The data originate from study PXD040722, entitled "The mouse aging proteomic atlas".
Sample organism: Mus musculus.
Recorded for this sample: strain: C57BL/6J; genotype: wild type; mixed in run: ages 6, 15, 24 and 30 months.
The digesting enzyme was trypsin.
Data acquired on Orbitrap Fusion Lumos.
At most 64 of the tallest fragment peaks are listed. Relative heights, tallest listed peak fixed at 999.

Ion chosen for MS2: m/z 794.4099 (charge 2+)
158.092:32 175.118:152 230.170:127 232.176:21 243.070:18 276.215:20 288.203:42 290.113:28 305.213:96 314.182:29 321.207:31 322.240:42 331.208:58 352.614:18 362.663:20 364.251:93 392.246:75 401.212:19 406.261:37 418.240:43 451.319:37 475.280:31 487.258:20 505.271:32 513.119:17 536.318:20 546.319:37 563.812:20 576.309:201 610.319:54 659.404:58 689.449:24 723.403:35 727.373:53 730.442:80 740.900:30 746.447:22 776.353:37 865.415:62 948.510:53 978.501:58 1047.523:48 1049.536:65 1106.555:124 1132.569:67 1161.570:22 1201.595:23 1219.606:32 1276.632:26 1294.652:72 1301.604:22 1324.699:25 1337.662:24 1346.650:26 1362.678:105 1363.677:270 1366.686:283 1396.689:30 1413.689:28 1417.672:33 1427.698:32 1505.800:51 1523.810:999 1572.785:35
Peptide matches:
* (+304.21)-SM(+15.99)ALAW(+31.99)ASSGVR (90%)
Formula: C61[13C]7H111N17[15N]2O22S
Calculated monoisotopic mass: 1586.8047 Da
Error: +0.3 ppm
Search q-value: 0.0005
Protein match: Peroxisomal trans-2-enoyl-CoA reductase (Pecr, Q99MZ7)
Residues: 184-195
Protein's organism: Mus musculus
Order not fixed by the main ion series: A5-W6, G10-V11
Peak annotations:
* 175.118 = y1
* 331.208 = y3
* 418.240 = y4
* 505.271 = y5
* 576.309 = y6
* 865.415 = y8
* 978.501 = y9
* 1049.536 = y10
* 392.246 = b1
* 610.319 = b3
* 723.403 = b4
* 1413.689 = b11
* 158.092 = y1-NH3
* 314.182 = y3-NH3
* 401.212 = y4-NH3
* 487.258 = y5-H2O
* 1132.569 = y11-CH4SO
* 475.280 = b2-CH4SO
* 546.319 = b3-CH4SO
* 659.404 = b4-CH4SO
* 730.442 = b5-CH4SO
* 948.510 = b6-CH4SO
* 364.251 = a1
* 305.213 = tag ion